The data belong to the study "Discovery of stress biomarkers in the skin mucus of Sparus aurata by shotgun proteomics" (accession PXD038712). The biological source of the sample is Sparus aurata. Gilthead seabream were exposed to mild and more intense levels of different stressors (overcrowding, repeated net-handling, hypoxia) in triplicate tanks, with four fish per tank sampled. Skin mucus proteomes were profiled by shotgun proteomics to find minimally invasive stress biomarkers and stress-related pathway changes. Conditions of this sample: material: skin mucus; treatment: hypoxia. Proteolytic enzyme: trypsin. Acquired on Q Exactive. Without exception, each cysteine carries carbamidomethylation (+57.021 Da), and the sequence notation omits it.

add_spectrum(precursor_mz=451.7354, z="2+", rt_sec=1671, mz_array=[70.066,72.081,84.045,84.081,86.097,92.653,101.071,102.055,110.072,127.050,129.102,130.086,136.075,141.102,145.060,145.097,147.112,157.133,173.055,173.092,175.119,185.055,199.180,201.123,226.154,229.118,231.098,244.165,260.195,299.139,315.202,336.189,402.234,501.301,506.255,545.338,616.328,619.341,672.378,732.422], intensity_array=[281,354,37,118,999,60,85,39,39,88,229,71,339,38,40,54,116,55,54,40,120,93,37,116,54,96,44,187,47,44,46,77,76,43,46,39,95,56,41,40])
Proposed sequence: GDIDVSAPK picked at isotope +1, 0.99
Mods: none
Explained intensity: 66%
Protein: AHNAK nucleoprotein (AHNAK, A0A671VWS5)
Residues: 5360-5368
Order not fixed by the main ion series: G1-D2
Ion assignments:
imm P: 70.066
imm V: 72.081
imm K-17: 84.081
imm L/I: 86.097
y1-18: 129.102
y1-17: 130.086
a2: 145.060
y1: 147.112
b2: 173.055
int DI-28: 201.123
y2-18: 226.154
int DI: 229.118
y2: 244.165
y3: 315.202
y4: 402.234
y5: 501.301
y6: 616.328